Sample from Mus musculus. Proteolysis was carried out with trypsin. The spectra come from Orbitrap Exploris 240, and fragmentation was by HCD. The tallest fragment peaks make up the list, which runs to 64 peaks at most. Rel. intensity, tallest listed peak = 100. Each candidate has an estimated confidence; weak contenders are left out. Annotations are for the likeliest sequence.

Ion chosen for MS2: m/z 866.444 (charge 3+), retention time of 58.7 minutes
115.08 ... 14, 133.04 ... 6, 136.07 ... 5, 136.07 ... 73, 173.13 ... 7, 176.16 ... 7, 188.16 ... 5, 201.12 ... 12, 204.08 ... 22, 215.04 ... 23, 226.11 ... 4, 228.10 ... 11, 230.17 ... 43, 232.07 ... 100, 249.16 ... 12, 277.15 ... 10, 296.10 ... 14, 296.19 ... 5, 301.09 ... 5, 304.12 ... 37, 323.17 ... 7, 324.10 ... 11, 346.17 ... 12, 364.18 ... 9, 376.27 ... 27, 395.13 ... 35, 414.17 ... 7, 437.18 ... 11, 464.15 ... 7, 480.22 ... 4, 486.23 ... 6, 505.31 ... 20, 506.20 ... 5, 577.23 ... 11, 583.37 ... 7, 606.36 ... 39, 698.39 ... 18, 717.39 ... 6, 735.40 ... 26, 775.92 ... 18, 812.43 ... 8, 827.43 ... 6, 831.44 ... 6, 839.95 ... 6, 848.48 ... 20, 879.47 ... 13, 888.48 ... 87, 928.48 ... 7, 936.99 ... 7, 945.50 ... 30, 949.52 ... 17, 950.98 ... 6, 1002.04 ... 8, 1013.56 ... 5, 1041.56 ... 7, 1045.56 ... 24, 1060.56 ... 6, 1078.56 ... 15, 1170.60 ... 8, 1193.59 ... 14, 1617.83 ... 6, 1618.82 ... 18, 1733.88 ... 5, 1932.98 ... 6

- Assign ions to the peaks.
  y1 +K(tmt) = 376.27 | y2 +E = 505.31 | y3 +T = 606.36 | y4 +E = 735.40 | y5 +L = 848.48 | y6 +T = 949.52 | y7 +E = 1078.56 | y8 +D = 1193.59 | y9++ +K(tmt) = 775.92 | y10++ +Q = 839.95 | y11++ +P = 888.48 | y12++ +N = 945.50 | y13++ +I = 1002.04 | y14++ +S = 1045.56 | b2 +AC(cam) = 232.07 | b3 +Y = 395.13 | y4-H2O = 717.39 | y7-H2O = 1060.56 | y11-H2O++ = 879.47 | y12-NH3++ = 936.99 | b5-H2O = 577.23 | a2 = 204.08 | internal-LS-CO = 173.13 | internal-LS = 201.12 | internal-PQ = 226.11 | internal-YL-CO = 249.16 | internal-YL = 277.15 | internal-C(cam)Y-CO = 296.10 | internal-C(cam)Y = 324.10 | internal-YLS-H2O = 346.17 | internal-YLS = 364.18 | internal-C(cam)YL = 437.18 | internal-PQK(tmt) = 583.37 | internal-PQK(tmt)D = 698.39 | internal-PQK(tmt)DE = 827.43 | internal-PQK(tmt)DET = 928.48 | C(cam) immonium = 133.04 | Y immonium = 136.07 | intact tag = 230.17

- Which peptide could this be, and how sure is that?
    AC(cam)YLSINPQK(tmt)DETLETEK(tmt) | 0.99

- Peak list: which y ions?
  y1, y2, y3, y4, y5, y6, y7, y8, y9, y10, y11, y12, y13 and y14.

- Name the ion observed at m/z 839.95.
  m/z 839.95 is due to y10++, that is, the last 10 residues (QKDETLETEK), charge 2+.